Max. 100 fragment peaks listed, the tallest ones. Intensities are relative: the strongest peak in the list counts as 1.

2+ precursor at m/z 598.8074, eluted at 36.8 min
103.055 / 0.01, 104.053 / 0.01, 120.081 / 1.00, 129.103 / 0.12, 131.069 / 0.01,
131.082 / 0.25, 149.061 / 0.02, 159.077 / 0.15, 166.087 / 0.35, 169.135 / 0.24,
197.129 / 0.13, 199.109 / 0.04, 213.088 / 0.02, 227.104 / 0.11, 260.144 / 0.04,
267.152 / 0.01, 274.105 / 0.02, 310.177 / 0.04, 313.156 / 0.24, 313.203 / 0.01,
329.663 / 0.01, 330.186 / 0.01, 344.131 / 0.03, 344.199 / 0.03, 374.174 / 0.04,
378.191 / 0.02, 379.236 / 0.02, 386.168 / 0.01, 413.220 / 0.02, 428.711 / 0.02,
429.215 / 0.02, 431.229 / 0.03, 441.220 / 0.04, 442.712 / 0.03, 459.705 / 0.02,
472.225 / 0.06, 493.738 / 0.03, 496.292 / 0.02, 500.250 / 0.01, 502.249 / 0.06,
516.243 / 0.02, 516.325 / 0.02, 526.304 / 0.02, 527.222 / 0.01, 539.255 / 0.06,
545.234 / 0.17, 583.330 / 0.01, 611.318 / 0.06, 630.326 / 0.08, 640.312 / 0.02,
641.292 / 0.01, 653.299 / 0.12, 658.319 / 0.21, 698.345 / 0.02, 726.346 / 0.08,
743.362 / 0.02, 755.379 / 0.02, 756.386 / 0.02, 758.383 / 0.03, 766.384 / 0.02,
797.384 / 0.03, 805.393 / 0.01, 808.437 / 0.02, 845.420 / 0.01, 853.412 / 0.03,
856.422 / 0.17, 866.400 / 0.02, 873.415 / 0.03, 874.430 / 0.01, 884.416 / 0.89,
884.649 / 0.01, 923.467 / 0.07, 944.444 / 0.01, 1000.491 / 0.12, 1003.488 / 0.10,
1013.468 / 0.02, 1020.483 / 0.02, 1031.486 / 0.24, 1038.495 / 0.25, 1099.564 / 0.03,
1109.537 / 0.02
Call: PVFSLPDMKY (90%)
PTMs: none
Theoretical neutral mass: 1195.5947 Da
Precursor mass error: +4.6 ppm
Bond coverage: 7 of 9
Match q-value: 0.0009
Measured neutral mass: 1195.600 Da
Peptide ends: one end was not made by the enzyme
Peak identities: 120.081 is Imm-F, 169.135 is a2, 197.129 is b2, 653.299 is y5, 1000.491 is y8, 472.225 is PDMK internal, 441.220 is y3, 310.177 is y2, 431.229 is b4, 344.131 is PDM internal, 853.412 is y7, 1099.564 is y9, 344.199 is b3, 766.384 is y6, 413.220 is b4-H2O, 526.304 is b5-H2O, 756.386 is b7, 104.053 is Imm-M

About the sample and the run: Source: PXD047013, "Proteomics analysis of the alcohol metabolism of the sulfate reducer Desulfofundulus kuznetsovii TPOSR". Sample origin: Desulfofundulus sp. TPOSR. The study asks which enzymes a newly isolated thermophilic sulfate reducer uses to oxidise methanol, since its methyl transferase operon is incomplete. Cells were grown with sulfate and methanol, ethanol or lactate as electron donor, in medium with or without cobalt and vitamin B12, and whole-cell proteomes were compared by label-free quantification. Sample conditions: strain: TPOSR (DSM 110707); genome: GCF_011393055.1; material: cells; treatment: methanol (20 mM) as electron donor; time: mid-exponential phase. Digest: trypsin. The mass spectrometer used was Orbitrap Exploris 480, with HCD as the fragmentation method.